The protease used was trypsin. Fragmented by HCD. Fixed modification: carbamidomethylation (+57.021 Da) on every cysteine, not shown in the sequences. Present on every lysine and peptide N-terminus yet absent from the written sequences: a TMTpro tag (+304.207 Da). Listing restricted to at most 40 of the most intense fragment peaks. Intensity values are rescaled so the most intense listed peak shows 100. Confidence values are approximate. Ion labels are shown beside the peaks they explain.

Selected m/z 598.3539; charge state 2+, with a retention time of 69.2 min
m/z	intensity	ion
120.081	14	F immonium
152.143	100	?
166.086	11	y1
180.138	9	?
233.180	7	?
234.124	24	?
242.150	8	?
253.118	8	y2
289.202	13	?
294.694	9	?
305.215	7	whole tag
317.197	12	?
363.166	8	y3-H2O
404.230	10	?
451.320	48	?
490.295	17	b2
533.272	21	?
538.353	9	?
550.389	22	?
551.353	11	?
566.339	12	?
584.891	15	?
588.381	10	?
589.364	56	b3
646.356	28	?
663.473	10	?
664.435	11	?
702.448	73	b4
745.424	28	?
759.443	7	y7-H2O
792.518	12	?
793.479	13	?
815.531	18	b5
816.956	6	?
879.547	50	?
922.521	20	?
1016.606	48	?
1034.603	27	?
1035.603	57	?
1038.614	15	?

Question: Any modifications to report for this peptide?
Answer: No modification to report.

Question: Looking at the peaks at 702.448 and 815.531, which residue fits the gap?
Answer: A difference of 113.083 is observed; it matches leucine or isoleucine (L/I), residue mass 113.084.

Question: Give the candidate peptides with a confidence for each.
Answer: NAVIIQSF
Confidence in the match: 99%

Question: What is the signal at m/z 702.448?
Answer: At m/z 702.448 the ion is b4, which denotes the first 4 residues (NAVI), charge 1+.